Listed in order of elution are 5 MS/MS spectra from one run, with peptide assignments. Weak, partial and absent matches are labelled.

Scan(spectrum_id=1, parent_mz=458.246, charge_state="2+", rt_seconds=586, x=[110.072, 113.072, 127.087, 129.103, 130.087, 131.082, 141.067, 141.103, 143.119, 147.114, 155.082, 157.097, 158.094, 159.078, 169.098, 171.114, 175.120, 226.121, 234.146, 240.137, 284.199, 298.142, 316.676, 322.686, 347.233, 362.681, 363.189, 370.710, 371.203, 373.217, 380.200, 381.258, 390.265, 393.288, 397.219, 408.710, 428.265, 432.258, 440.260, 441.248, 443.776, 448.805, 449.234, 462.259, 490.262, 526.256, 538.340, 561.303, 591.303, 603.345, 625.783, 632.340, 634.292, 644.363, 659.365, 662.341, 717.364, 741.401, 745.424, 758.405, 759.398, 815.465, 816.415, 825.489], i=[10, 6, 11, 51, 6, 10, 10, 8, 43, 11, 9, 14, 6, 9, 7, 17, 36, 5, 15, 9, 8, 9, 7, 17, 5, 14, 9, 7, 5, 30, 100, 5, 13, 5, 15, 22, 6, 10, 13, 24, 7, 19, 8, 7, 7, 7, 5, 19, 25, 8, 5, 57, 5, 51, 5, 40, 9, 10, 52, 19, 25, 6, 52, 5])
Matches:
1. VGPAEVESK (99%)
Modifications: none
Backbone bonds with an ion: 8 of 8
Order not shown by the fragments: none
Labelled peaks: 129.103 a2, 130.087 y1-NH3, 147.114 y1, 157.097 b2, 226.121 int GPA, 234.146 y2, 298.142 int PAE, 363.189 y3, 380.200 y7 2+, 408.710 y8 2+, 462.259 y4, 526.256 int PAEVE, 591.303 y5, 662.341 y6, 759.398 y7, 816.415 y8

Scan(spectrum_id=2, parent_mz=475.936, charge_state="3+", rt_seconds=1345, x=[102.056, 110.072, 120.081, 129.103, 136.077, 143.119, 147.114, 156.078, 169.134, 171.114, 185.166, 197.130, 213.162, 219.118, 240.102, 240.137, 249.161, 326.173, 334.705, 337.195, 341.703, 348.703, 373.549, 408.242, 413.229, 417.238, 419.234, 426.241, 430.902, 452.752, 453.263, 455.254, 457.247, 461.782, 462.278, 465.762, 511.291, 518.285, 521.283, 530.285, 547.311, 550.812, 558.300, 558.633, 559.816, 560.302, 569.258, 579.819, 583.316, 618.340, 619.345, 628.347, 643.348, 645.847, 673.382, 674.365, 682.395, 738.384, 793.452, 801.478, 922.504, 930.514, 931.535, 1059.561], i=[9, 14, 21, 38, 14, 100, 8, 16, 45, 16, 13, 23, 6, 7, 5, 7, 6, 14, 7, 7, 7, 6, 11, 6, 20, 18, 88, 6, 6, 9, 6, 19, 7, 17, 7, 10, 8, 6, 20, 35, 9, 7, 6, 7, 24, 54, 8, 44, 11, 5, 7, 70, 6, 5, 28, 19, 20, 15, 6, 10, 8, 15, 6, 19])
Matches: unidentified

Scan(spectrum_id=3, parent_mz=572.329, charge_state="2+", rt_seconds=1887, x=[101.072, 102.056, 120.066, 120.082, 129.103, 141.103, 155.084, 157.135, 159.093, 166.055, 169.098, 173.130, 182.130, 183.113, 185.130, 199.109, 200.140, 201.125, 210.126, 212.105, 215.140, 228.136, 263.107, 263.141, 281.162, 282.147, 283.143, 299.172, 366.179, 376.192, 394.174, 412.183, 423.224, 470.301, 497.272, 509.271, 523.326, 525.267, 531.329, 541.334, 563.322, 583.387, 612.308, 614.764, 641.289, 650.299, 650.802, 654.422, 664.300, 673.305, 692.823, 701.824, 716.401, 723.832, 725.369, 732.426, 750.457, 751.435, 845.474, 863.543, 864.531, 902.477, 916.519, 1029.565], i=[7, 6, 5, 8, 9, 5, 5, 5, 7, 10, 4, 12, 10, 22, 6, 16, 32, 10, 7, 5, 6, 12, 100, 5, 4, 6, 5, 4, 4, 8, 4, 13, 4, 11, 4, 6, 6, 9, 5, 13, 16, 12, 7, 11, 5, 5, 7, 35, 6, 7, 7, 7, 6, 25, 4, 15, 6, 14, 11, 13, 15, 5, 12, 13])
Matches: no reliable match

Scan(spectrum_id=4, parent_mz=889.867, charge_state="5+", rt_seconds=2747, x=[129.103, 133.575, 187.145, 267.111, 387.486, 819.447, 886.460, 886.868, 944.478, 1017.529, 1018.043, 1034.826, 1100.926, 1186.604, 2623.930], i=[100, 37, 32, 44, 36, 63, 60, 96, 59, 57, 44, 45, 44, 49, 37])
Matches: none found

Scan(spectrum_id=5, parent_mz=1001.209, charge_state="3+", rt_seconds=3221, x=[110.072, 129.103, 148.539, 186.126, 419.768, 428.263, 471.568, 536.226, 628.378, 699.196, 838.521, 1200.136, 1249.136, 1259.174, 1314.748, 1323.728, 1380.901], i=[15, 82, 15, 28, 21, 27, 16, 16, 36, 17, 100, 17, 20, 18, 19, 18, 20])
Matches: unassigned

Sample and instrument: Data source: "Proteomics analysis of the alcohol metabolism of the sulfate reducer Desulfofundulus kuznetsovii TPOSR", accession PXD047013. Sample from Desulfofundulus sp. TPOSR. Cleavage enzyme: trypsin. The mass spectrometer used was Orbitrap Exploris 480, with HCD as the fragmentation method.